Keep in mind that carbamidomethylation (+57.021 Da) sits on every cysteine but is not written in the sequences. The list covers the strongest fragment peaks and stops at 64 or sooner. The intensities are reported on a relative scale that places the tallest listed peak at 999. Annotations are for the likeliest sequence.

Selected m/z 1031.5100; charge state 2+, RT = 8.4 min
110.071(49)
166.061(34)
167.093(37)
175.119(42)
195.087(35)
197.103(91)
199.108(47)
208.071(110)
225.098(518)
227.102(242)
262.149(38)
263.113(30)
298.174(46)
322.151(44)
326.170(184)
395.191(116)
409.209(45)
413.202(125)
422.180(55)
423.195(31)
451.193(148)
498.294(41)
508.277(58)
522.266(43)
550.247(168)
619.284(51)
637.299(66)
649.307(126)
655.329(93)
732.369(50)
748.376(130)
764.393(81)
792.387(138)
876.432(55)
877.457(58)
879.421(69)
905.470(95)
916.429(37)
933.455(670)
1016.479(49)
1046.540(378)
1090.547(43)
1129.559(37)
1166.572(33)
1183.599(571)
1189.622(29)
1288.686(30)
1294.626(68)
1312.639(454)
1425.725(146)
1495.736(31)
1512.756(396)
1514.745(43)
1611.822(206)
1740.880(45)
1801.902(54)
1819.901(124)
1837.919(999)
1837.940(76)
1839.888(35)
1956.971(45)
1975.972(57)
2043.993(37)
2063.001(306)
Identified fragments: 175.119 is y1 +R; 262.149 is y2 +S; 422.180 is y3 +C; 649.307 is y5 +VQ; 748.376 is y6 +V; 876.432 is y7 +Q; 933.455 is y8 +G; 1046.540 is y9 +L; 1183.599 is y10 +H; 1312.639 is y11 +E; 1425.725 is y12 +I; 1611.822 is y14 +VS; 1740.880 is y15 +E; 1837.919 is y16 +P; 225.098 is b2 +SH; 322.151 is b3 +P; 451.193 is b4 +E; 637.299 is b6 +VS; 879.421 is b8 +IE; 1016.479 is b9 +H; 1129.559 is b10 +L; 916.429 is y8-NH3; 1166.572 is y10-NH3; 1294.626 is y11-H2O; 1819.901 is y16-H2O; 1956.971 is y17-H2O; 619.284 is b6-H2O; 732.369 is b7-H2O; 197.103 is a2; 423.195 is a4; 199.108 is int PE-CO; 227.102 is int PE; 326.170 is int PEV; 413.202 is int PEVS; 655.329 is int PEVSIE; 110.071 is imm H
Candidates:
1) SHPEVSIEHLGQVVQCSR: 0.99
Mods: only the fixed ones
Chemical formula: C86H140N28O29S
Share of listed intensity explained: 73%
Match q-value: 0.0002

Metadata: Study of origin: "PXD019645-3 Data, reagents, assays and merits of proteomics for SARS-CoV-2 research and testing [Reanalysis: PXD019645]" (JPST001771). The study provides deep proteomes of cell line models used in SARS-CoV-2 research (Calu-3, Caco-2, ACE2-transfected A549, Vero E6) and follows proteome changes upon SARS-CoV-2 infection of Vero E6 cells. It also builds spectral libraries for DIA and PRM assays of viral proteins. Recorded for this sample: material: cells. Protease for the digest: trypsin. Analysis was carried out on Orbitrap Fusion Lumos.